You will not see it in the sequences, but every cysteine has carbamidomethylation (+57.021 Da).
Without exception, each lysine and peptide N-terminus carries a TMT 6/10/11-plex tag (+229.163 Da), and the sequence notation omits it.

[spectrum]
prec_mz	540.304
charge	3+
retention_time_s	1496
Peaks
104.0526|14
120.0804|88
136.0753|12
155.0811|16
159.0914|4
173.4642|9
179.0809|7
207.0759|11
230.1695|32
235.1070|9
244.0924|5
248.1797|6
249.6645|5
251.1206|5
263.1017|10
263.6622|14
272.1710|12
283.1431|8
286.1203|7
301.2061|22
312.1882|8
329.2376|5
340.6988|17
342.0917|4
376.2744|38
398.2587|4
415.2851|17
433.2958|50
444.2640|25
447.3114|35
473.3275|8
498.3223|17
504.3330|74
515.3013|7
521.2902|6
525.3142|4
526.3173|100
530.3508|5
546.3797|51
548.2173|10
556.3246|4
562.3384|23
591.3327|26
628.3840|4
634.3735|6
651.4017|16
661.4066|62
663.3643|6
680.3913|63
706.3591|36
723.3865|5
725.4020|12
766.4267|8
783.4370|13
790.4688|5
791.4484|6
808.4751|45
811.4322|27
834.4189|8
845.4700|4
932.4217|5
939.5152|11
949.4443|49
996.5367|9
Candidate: no confident match

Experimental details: The sample comes from Thermochaetoides thermophila. Experimental condition: strain: CGMCC 3.17990; material: mycelium; medium: CCM medium; time: 3 days growth; temperature: 30, 50 and 55 °C mixed in one TMT set; fraction: 11. Protease used: trypsin. Spectra were recorded on Q Exactive Plus using HCD fragmentation.